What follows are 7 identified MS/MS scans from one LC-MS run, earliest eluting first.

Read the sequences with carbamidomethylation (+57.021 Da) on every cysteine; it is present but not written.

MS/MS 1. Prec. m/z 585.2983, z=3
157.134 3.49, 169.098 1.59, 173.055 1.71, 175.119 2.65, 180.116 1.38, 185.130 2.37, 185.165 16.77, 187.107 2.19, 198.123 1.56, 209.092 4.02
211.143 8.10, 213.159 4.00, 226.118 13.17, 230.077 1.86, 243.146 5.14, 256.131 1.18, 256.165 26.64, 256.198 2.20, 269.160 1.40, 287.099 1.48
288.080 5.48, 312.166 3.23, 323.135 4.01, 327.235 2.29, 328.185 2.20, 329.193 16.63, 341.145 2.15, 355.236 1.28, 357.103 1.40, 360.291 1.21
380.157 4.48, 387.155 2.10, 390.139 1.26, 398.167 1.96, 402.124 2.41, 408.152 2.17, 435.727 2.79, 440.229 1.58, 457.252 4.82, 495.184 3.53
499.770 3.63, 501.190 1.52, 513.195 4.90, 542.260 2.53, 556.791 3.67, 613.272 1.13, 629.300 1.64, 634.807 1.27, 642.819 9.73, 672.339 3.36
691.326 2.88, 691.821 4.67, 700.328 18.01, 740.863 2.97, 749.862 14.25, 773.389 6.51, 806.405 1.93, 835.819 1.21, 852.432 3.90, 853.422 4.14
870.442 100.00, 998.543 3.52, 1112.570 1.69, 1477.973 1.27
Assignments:
mz,ion
175.119,y1 +R
329.193,y3 +PG
457.252,y4 +Q
672.339,y6 +SQ
773.389,y7 +T
870.442,y8 +P
435.727,y8^2+
998.543,y9 +K
499.770,y9^2+
1112.570,y10 +N
556.791,y10^2+
642.819,y12^2+ +GD
700.328,y13^2+ +D
749.862,y14^2+ +V
806.405,y15^2+ +L
256.165,b3 +AAL
355.236,b4 +V
312.166,y3-NH3
440.229,y4-NH3
852.432,y8-H2O
853.422,y8-NH3
691.326,y13-H2O^2+
691.821,y13-NH3^2+
740.863,y14-H2O^2+
157.134,internal-AL-CO
173.055,internal-DG
185.130,internal-AL
185.165,internal-LV-CO
198.123,internal-QP-CO
213.159,internal-LV
226.118,internal-QP
230.077,internal-DN
243.146,internal-NK
287.099,internal-GDN
288.080,internal-DGD
328.185,internal-LVD
402.124,internal-DGDN
542.260,internal-PTSQQ
Sequence: AALVDGDNKPTSQQPGR, probability 99%

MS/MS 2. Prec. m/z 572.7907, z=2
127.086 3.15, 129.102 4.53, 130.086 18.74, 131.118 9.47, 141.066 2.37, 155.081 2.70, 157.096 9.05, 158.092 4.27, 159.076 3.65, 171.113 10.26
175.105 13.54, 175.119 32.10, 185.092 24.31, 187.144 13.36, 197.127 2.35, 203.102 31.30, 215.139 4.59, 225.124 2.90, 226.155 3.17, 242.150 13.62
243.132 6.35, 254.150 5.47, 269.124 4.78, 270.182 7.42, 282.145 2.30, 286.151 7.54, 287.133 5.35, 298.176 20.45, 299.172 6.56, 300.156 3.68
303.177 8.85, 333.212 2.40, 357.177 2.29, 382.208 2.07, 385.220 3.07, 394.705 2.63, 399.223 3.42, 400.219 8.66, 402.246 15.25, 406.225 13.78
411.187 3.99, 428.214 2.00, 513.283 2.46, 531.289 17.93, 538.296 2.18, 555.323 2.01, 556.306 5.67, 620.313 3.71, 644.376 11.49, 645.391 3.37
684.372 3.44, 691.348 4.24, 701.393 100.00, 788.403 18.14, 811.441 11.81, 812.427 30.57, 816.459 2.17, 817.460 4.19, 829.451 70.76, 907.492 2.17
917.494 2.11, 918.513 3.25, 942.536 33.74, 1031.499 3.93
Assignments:
mz,ion
175.119,y1 +R
620.313,y5
691.348,y6 +A
788.403,y7 +P
394.705,y7^2+
1031.499,y10 +GAD
171.113,b2 +IG
242.150,b3 +A
357.177,b4 +D
158.092,y1-NH3
Sequence: IGADPATASWR, probability 90%
Looks chimeric with: TTIQGLEVQR, 2+, precursor 572.82. Ions: b2 203.102, y2 303.177, y3 402.246, y4 531.289, y5 644.376, y6 701.393, y7 829.451, y8 942.536

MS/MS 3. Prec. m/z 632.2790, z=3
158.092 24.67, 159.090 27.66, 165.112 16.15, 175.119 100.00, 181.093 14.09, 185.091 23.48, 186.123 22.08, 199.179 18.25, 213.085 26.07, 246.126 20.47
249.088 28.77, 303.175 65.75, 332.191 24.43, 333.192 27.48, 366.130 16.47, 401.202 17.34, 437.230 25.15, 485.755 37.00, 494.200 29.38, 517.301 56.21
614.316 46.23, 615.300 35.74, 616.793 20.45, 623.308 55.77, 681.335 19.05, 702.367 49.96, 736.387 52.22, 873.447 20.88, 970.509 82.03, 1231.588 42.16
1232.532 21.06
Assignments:
mz,ion
175.119,y1 +R
623.308,y5
736.387,y6 +L
873.447,y7 +H
437.230,y7^2+
970.509,y8 +P
485.755,y8^2+
1231.588,y10 +CT
158.092,y1-NH3
213.085,b2-CH4SO
249.088,a2
Sequence: M[Oxidation]ENCICTPHLGYVER, probability 90%

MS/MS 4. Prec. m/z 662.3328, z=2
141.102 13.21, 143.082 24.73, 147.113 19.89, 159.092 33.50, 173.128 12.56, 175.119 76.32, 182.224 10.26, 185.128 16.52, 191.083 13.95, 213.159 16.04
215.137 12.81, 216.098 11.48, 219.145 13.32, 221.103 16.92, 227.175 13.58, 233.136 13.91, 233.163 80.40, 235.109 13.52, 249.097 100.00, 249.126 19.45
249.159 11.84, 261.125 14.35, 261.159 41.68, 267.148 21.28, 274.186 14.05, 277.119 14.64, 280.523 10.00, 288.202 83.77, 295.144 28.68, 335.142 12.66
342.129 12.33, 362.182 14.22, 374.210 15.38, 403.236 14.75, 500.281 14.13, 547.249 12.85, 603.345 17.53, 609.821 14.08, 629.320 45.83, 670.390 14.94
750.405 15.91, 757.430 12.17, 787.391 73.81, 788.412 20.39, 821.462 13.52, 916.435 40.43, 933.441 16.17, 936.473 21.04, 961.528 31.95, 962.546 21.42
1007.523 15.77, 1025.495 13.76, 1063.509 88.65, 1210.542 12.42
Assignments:
mz,ion
175.119,y1 +R
288.202,y2 +L
403.236,y3 +D
629.320,y5 +PE
787.391,y7 +SA
916.435,y8 +E
1063.509,y9 +F
261.159,b2 +IF
233.163,a2
267.148,internal-FF-CO
277.119,internal-FE
295.144,internal-FF
342.129,internal-PED
Sequence: IFFESAPEDLR, probability 99%

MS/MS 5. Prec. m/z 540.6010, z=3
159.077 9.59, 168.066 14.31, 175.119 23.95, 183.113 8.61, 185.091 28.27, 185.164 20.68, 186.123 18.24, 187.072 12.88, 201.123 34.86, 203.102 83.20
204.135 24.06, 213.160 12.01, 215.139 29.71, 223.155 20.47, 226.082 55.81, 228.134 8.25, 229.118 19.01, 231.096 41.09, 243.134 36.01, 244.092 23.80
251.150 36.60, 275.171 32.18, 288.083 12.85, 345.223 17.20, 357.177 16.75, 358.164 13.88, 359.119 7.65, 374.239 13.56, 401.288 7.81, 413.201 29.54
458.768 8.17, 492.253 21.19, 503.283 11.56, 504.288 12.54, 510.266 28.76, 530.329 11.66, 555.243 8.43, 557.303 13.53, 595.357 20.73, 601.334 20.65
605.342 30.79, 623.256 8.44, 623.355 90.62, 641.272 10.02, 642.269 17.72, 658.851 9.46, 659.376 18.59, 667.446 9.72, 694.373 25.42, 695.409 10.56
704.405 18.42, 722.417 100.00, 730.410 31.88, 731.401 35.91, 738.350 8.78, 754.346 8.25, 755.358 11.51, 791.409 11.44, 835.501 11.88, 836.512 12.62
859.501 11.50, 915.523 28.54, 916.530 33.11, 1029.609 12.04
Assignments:
mz,ion
175.119,y1 +R
345.223,y3 +GI
557.303,y5 +PD
791.409,y7 +FS
231.096,b2 +TE
203.102,a2
Sequence: TEEVELQFSPDGIR, probability 90%

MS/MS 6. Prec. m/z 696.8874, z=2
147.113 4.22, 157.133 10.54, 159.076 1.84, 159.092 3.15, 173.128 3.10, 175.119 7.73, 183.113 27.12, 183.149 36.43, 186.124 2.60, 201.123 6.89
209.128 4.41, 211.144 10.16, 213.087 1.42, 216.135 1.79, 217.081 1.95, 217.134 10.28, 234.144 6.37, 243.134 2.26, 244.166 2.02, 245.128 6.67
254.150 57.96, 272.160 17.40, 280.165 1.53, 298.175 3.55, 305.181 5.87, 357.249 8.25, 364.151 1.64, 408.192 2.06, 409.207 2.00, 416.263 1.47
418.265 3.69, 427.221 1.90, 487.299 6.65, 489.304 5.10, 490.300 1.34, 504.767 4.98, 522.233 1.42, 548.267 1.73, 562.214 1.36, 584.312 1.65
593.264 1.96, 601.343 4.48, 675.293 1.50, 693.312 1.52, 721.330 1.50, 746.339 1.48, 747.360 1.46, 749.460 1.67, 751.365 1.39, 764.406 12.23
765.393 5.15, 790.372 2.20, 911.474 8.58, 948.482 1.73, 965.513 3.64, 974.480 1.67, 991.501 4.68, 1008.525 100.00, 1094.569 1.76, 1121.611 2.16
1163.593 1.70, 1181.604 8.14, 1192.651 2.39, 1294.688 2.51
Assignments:
mz,ion
175.119,y1 +R
416.263,y3 +QL
487.299,y4 +A
601.343,y5 +N
764.406,y6 +Y
911.474,y7 +F
1008.525,y8 +P
504.767,y8^2+
1121.611,y9 +I
1192.651,y10 +A
201.123,b2 +LS
272.160,b3 +A
584.312,y5-NH3
991.501,y8-NH3
183.113,b2-H2O
254.150,b3-H2O
173.128,a2
244.166,a3
159.076,internal-SA
183.149,internal-IP-CO
211.144,internal-IP
217.134,internal-PF-CO
245.128,internal-PF
408.192,internal-PFY
522.233,internal-PFYN
721.330,internal-PFYNAQ
Sequence: LSAIPFYNAQLR, probability 99%

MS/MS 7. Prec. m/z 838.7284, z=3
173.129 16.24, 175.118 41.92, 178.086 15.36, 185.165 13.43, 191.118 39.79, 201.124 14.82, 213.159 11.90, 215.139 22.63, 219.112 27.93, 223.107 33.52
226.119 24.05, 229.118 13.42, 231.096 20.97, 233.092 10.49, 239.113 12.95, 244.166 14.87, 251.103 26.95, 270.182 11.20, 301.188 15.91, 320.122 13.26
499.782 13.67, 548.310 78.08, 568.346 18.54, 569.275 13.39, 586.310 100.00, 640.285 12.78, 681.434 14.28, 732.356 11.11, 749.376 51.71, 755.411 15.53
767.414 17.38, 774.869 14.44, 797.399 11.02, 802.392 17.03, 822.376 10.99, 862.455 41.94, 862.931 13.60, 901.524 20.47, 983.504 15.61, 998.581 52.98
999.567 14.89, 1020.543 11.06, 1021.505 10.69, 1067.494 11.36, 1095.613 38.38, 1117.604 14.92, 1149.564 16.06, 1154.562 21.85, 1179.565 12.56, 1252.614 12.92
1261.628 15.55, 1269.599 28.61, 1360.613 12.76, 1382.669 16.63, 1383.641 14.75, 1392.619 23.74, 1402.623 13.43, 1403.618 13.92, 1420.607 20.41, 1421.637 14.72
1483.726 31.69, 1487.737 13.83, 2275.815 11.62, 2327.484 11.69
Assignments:
mz,ion
175.118,y1 +R
586.310,y4 +PQW
749.376,y5 +Y
862.455,y6 +I
1154.562,y8 +YE
1269.599,y9 +D
1382.669,y10 +I
1483.726,y11 +T
251.103,b2 +YS
1360.613,b11
569.275,y4-NH3
732.356,y5-NH3
802.392,y12-NH3^2+
1067.494,y16-NH3^2+
233.092,b2-H2O
223.107,a2
Sequence: YSLTDWQHTIDYEIYPQWR, probability 99%

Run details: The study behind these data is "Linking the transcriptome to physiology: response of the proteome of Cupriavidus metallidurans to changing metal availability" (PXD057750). The sample analysed here came from Cupriavidus metallidurans CH34. Recorded for this sample: medium: Tris-buffered mineral salt medium with sodium gluconate. For digestion, trypsin was used. The peptide ions were fragmented by HCD; the mass spectrometer was Orbitrap Exploris 480.